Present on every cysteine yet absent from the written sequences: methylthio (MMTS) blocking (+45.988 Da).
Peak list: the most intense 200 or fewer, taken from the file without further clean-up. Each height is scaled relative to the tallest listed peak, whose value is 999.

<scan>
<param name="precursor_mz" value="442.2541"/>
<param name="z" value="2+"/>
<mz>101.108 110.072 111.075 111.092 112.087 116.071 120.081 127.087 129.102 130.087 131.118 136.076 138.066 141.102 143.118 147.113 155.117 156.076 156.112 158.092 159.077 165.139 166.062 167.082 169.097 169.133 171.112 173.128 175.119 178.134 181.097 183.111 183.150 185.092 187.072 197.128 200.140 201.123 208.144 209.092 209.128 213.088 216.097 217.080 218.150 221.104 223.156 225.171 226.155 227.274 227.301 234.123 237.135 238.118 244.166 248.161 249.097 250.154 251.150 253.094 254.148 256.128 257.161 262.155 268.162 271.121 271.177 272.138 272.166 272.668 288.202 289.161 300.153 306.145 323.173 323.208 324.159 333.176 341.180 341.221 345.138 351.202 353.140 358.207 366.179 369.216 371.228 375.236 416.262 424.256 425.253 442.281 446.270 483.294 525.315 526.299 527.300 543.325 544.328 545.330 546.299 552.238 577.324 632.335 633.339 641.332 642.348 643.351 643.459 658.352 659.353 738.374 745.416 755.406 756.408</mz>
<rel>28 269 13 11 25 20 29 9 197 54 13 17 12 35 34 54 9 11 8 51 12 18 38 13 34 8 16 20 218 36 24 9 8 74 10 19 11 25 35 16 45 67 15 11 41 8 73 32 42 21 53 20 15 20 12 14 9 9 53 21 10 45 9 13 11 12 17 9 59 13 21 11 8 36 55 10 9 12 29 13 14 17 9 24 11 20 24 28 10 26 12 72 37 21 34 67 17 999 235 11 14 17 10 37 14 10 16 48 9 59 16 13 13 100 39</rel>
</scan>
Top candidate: KPDPASLR, very strong, 99%
Modified residues: none; Chemical formula: C38H66N12O12; Monoisotopic mass: 882.4923 Da; Precursor error: +1.5 ppm; Bonds covered: 7 of 7; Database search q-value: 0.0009; Protein: Anamorsin (CIAPIN1, Q6FI81); Species: Homo sapiens; Neutral mass: 882.494 Da
Annotation:
| m/z | ion |
|---|---|
| 101.108 | a(1) |
| 112.087 | Imm-R-NH3 |
| 141.102 | int. PA-CO |
| 158.092 | y(1)-NH3 |
| 159.077 | int. AS |
| 169.097 | int. PA |
| 173.128 | int. SL-CO |
| 175.119 | y(1) |
| 183.111 | int. SL-H2O |
| 185.092 | int. PD-CO |
| 201.123 | int. SL |
| 208.144 | b(2)-H2O |
| 209.128 | b(2)-NH3 |
| 213.088 | int. PD |
| 226.155 | b(2) |
| 238.118 | int. PAS-H2O |
| 256.128 | int. PAS |
| 271.177 | y(2)-NH3 |
| 272.166 | y(5)^2+ |
| 272.668 | y(5)^2+ isotope |
| 288.202 | y(2) |
| 323.173 | b(3)-H2O |
| 324.159 | b(3)-NH3 |
| 341.180 | b(3) |
| 358.207 | y(3)-NH3 |
| 369.216 | int. PASL |
| 375.236 | y(3) |
| 446.270 | y(4) |
| 525.315 | y(5)-H2O |
| 526.299 | y(5)-NH3 |
| 527.300 | y(5)-NH3 isotope |
| 543.325 | y(5) |
| 544.328 | y(5) isotope |
| 545.330 | y(5) 2nd isotope |
| 641.332 | y(6)-NH3 |
| 658.352 | y(6) |
| 659.353 | y(6) isotope |
| 738.374 | y(7)-NH3 |
| 755.406 | y(7) |
| 756.408 | y(7) isotope |

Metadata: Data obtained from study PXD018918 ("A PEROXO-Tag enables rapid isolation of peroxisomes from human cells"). The sample originates from Homo sapiens. The study introduces a peroxisome-targeted 3XHA epitope tag (PEROXO-Tag) and an anti-HA immunoprecipitation workflow for rapid isolation of peroxisomes from HEK293T cells, characterised by proteomics. Recorded for this sample: strain: HEK293T; material: whole-cell lysate; extract: none (whole-cell digest); pool: Control-PEROXO and HA-PEROXO cells combined, high pH fractionated. The digesting enzyme was trypsin. MS/MS acquired on Q Exactive HF-X.